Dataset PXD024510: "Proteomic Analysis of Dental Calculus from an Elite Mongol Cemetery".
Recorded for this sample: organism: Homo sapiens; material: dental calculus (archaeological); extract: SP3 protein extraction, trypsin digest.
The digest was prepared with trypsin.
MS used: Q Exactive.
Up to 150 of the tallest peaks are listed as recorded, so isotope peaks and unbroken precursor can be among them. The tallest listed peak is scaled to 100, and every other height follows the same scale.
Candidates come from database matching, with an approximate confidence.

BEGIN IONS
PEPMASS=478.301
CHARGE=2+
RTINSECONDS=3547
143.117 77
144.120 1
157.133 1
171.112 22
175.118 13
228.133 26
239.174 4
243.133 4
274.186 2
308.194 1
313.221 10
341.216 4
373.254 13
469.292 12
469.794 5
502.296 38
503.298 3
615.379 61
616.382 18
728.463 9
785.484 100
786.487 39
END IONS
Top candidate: GIGLLEVVR (near certain, 99%)
Modified residues: none; Molecular formula: C43H78N12O12; Monoisotopic mass: 954.5862 Da
Annotation: y1 (175.12); y2 (274.19); y3 (373.25); y4 (502.30); y5 (615.38); y5^2+ (308.19); y6 (728.46); y7 (785.48); b2 (171.11); b3 (228.13); b4 (341.22); a2 (143.12); a4 (313.22); precursor-H2O^2+ (469.29); int(LE) (243.13); a2 iso1 (144.12); precursor-H2O^2+ iso1 (469.79); y4 iso1 (503.30); y5 iso1 (616.38); y7 iso1 (786.49)